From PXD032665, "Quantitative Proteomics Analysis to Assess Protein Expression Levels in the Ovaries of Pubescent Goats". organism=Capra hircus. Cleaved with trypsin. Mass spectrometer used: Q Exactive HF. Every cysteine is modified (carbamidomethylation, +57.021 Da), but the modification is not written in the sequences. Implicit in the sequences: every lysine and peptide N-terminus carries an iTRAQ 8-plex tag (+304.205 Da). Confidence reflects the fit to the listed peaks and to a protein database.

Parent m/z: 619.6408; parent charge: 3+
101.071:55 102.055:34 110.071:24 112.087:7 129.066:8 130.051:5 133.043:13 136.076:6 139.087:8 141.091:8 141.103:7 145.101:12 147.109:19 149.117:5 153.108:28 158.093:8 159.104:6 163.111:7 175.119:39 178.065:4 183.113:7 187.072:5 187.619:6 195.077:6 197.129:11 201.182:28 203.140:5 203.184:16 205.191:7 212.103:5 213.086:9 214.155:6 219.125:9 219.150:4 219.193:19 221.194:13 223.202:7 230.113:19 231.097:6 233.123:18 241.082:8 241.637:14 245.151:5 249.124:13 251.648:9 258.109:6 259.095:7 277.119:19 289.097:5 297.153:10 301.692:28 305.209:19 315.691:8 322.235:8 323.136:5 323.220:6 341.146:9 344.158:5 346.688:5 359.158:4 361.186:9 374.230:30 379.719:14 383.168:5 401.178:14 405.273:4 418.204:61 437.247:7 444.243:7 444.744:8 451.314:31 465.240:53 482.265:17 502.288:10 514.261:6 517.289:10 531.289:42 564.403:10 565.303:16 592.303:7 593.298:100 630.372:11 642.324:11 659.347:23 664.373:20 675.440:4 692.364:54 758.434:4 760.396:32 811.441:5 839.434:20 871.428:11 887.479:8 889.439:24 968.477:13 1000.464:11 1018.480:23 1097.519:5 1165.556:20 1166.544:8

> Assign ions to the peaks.
b2 = 593.298 | y4 = 418.204 | imm Q = 101.071 | b3 = 692.364 | b1 = 465.240 | y5 = 531.289 | y1 = 175.119 | imm E = 102.055 | y7 = 760.396 | y8 = 889.439 | y6 = 659.347 | y9 = 1018.480 | y10 = 1165.556 | b4 = 839.434 | a3 = 664.373 | int. TQ = 230.113 | int. FE = 277.119 | a2 = 565.303 | y4-NH3 = 401.178 | b5 = 968.477 | imm C(cam) = 133.043 | int. FE-CO = 249.124 | y9-H2O = 1000.464 | y6-NH3 = 642.324 | y8-H2O = 871.428 | int. ETQ-H2O = 341.146 | int. ET-H2O = 213.086 | y3 = 361.186 | y1-NH3 = 158.093 | a1 = 437.247 | imm R-NH3 = 112.087 | int. ET = 231.097 | y5-NH3 = 514.261 | a4 = 811.441 | b6 = 1097.519 | int. TQ-H2O = 212.103 | y3-NH3 = 344.158 | int. GE = 187.072 | int. ETQ = 359.158

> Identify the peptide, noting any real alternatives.
CQVFEETQIGGER 0.99

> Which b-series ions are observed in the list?
b1, b2, b3, b4, b5 and b6.

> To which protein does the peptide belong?
T-complex protein 1 subunit eta (CCT7, A0A8C2XYB5), residues 413 to 425.

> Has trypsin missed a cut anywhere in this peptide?
Zero.

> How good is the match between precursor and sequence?
The calculated m/z is 619.6420, so the error is -1.9 ppm.